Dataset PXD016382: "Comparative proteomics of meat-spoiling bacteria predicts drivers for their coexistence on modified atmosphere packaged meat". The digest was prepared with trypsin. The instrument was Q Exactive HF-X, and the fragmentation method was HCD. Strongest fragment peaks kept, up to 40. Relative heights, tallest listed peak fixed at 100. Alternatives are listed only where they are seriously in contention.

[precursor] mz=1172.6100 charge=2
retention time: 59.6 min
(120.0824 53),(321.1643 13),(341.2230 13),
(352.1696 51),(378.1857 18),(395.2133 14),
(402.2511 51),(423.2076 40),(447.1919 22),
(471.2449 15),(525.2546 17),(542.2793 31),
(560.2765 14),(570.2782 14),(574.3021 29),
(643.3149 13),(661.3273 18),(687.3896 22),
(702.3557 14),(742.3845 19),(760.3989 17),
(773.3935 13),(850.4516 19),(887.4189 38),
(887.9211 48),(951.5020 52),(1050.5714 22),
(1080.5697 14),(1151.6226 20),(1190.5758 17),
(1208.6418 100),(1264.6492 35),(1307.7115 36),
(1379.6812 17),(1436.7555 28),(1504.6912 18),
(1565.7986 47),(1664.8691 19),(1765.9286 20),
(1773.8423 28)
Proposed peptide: FDTTLTVEEVGTVTYLGDGVAR selected as M+1 (fairly confident)
Monoisotopic mass: 2342.1642 Da
Bond coverage: 13 of 21
Precursor neutral mass: 2343.205 Da (M+1 peak)
Order not shown by the fragments: F1-L5, G17-D18, G19-R22
Matched peaks: 120.0824 immonium F; 402.2511 y4; 447.1919 b4-H2O; 560.2765 b5-H2O; 574.3021 y6; 661.3273 b6-H2O; 687.3896 y7; 760.3989 b7-H2O; 850.4516 y8; 951.5020 y9; 1050.5714 y10; 1151.6226 y11; 1208.6418 y12; 1307.7115 y13; 1436.7555 y14; 1565.7986 y15; 1664.8691 y16; 1765.9286 y17
Probable co-eluting peptide: FGFFAPTAGQEASQMASSYAFK (2+), giving 352.1696 b3; 570.2782 b5; 702.3557 y6; 773.3935 y7; 1504.6912 y14; 1773.8423 y17